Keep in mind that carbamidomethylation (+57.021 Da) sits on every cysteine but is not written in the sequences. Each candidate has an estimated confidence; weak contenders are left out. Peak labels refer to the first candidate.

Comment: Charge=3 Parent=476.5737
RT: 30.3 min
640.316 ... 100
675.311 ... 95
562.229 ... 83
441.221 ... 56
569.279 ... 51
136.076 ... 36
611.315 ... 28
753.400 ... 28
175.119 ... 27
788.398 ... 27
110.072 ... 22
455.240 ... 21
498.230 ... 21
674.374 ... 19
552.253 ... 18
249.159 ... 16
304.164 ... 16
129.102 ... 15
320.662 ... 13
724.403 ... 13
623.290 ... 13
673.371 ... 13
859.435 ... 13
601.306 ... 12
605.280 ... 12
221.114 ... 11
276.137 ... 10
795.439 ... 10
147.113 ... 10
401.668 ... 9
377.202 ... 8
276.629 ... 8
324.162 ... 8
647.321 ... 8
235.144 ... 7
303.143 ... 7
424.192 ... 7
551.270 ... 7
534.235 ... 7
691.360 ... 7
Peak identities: 175.119 (y(1) +R) | 304.164 (y(2) +E) | 441.221 (y(3) +H) | 221.114 (y(3)²⁺) | 569.279 (y(4) +Q) | 640.316 (y(5) +A) | 320.662 (y(5)²⁺) | 753.400 (y(6) +L) | 377.202 (y(6)²⁺) | 562.229 (b(4)) | 675.311 (b(5) +I) | 788.398 (b(6) +L) | 859.435 (b(7) +A) | 424.192 (y(3)-NH3) | 551.270 (y(4)-H2O) | 552.253 (y(4)-NH3) | 276.137 (y(4)-H2O²⁺) | 276.629 (y(4)-NH3²⁺) | 623.290 (y(5)-NH3) | 498.230 (b(4)-CH4SO) | 611.315 (b(5)-CH4SO) | 724.403 (b(6)-CH4SO) | 795.439 (b(7)-CH4SO) | 534.235 (a(4)) | 647.321 (a(5)) | 455.240 (precursor-CH4SO³⁺) | 110.072 (imm H)
Putative peptide: M(+15.99)REEILAQHER
How sure: 99%
Other contenders: none
PTMs: oxidation on M1
Chemical formula: C58H98N20O20S
Precursor error: +0.4 ppm
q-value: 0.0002
From protein: Mannan endo-1,4-beta-mannosidase (PBR_0356, D8DY07)
Taxon: Segatella baroniae
Precursor neutral mass: 1426.699 Da

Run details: This one is from Segatella baroniae B14. The sample: strain: B14; material: cells; medium: M2-B. The digestion used trypsin. Setup: Q Exactive HF, HCD.